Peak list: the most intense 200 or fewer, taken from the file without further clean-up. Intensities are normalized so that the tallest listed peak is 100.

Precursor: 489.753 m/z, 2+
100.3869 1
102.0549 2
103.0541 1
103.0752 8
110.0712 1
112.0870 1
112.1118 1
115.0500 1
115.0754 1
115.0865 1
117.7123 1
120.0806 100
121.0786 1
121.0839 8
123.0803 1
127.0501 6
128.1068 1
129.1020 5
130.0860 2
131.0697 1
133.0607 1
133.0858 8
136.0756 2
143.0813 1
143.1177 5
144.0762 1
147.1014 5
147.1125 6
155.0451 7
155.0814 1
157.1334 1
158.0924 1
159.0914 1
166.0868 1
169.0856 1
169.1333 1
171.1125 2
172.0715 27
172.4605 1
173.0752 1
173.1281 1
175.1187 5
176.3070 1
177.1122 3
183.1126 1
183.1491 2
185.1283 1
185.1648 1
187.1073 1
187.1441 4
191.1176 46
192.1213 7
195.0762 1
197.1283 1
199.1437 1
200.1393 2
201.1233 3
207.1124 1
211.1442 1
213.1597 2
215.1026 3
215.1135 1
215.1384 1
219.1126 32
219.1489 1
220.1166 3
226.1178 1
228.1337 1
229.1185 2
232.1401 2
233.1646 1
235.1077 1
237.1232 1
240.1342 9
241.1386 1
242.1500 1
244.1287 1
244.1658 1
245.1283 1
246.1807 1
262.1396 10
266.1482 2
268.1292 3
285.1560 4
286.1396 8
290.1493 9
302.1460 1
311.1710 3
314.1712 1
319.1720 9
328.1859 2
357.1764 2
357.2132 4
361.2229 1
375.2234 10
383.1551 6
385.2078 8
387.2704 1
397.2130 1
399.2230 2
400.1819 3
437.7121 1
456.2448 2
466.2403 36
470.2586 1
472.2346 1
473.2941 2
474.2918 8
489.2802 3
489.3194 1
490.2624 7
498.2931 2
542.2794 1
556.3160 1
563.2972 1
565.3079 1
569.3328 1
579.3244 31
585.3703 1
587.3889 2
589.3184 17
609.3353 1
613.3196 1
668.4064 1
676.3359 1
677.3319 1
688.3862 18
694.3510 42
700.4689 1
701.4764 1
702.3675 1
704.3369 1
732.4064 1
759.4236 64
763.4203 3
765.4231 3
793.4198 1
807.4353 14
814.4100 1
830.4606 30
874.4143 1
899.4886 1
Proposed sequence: GNLDIFSGR - near certain, 99%
Elemental formula: C42H67N13O14
Calculated monoisotopic mass: 977.4930 Da
Intensity explained: 42%
Cleavages seen: 7 of 8
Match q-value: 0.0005
Precursor neutral mass: 977.491 Da
Residues whose order the peaks leave open: G1-N2
Annotated peaks: 120.0806 imm(F); 694.3510 y6; 466.2403 y4; 579.3244 y5; 172.0715 b2; 807.4353 y7; 319.1720 y3; 121.0839 imm(F)+i; 155.0451 b2-17; 383.1551 b4-17; 175.1187 y1; 285.1560 b3; 400.1819 b4; 201.1233 int. LD-28; 268.1292 b3-17; 229.1185 int. LD; 456.2448 int. NLDI; 232.1401 y2; 200.1393 int. NL-28; 158.0924 y1-17; 144.0762 a2; 173.0752 b2+i; 302.1460 y3-17; 228.1337 int. NL; 112.0870 imm(R-17); 215.1135 y2-17; 676.3359 y6-18; 235.1077 int. FS; 207.1124 int. FS-28

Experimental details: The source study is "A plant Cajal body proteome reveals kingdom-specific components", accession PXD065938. The sample under study is from Nicotiana benthamiana. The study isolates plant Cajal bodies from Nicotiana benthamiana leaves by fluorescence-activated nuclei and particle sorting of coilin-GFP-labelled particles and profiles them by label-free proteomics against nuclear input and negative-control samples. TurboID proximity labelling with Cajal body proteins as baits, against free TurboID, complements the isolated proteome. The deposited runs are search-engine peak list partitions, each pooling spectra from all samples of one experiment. Sample details: material: leaf nuclear fractions and isolated Cajal bodies; extract: fluorescence-activated sorted nuclei and particles, crosslink reversed; method: label-free, Orbitrap Exploris 480, top20 HCD; pooled peak list. The digestion used trypsin. Peaks come from MaxQuant's processed lists, in which most multiply charged fragments are given as 1+.